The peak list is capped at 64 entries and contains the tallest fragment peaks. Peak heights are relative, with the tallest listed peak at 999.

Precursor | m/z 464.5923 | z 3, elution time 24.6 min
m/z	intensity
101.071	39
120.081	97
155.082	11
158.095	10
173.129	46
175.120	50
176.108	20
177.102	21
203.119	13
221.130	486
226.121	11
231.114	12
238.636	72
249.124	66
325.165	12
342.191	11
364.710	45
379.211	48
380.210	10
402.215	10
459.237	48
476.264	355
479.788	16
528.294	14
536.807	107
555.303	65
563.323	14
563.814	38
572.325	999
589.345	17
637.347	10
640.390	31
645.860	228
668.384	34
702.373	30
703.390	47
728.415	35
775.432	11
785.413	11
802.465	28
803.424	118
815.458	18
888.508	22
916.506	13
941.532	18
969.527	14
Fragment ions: 120.081 -> immonium F; 155.082 -> internal-PG; 158.095 -> y1-NH3; 175.120 -> y1; 221.130 -> a2; 231.114 -> b2-H2O; 238.636 -> y4^2; 249.124 -> b2; 342.191 -> internal-ANR; 379.211 -> y3; 402.215 -> b7^2; 459.237 -> y4-NH3; 476.264 -> y4; 479.788 -> y8^2; 528.294 -> y9-NH3^2; 536.807 -> y9^2; 563.814 -> y10-NH3^2; 572.325 -> y10^2; 589.345 -> y5; 637.347 -> y11-NH3^2; 645.860 -> y11^2; 703.390 -> y6; 785.413 -> b7-H2O; 802.465 -> y7; 803.424 -> b7; 888.508 -> a8; 916.506 -> b8; 941.532 -> y8-NH3
Call: TFANRVNIPGFR [confident]
PTMs: none
Elemental formula: C63H98N20O16
Calculated monoisotopic mass: 1390.7470 Da
Precursor mass error: +5.8 ppm
Share of listed intensity explained: 86%
Bonds covered: 10 of 11
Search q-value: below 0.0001
From protein: Trigger factor (tig, A0A8S0Y1G2)
Position in protein: 34-45
Organism: Acididesulfobacillus acetoxydans
Order taken from the database: G10-F11

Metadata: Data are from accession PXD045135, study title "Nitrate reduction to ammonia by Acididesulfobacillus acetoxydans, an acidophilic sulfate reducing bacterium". The sample originates from Acididesulfobacillus acetoxydans. Protease: trypsin. Instrument = Orbitrap Exploris 480; fragmentation = HCD.